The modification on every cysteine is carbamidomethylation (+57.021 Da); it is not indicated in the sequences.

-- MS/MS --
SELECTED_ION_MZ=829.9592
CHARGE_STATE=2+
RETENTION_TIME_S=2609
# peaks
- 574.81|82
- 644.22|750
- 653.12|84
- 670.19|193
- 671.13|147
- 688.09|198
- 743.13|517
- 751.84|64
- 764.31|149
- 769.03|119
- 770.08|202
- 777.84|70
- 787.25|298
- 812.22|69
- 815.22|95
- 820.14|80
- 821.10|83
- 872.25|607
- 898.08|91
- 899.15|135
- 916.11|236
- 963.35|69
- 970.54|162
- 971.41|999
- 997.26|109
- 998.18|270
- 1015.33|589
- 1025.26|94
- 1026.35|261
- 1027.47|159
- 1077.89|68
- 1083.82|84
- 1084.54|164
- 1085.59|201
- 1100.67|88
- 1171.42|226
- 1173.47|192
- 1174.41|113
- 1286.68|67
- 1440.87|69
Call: ILNFSIVEVPEEAAK
Certainty: 0.90
Molecular formula: C76H123N17O24 | Calculated mass: 1657.8927 Da | Error: +6.7 ppm | Bonds covered: 6 of 14 | Species: Trichococcus patagoniensis | Measured neutral mass: 1657.904 Da | Residues the ladder does not order: I1-F4, P10-K15
Peaks accounted for: y(6) at 644.22, b(6)-H2O at 670.19, b(6) at 688.09, y(7) at 743.13, b(7) at 787.25, prec-H2O^2 at 821.10, y(8) at 872.25, b(8)-NH3 at 899.15, b(8) at 916.11, y(9) at 971.41, b(9)-H2O at 997.26, b(9) at 1015.33, y(10) at 1084.54, y(11) at 1171.42

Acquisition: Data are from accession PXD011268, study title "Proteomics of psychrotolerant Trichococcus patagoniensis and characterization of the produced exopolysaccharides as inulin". The sample material stems from Trichococcus patagoniensis. Recorded for this sample: strain: DSM 18806T; material: cells; treatment: growth at 30 °C; extract: French press lysate, in-gel tryptic digest; fraction: gel slice c. Enzymatic digestion was performed using trypsin. These are CID spectra acquired on LTQ Orbitrap. Expect fragment mass errors of up to 0.5 m/z.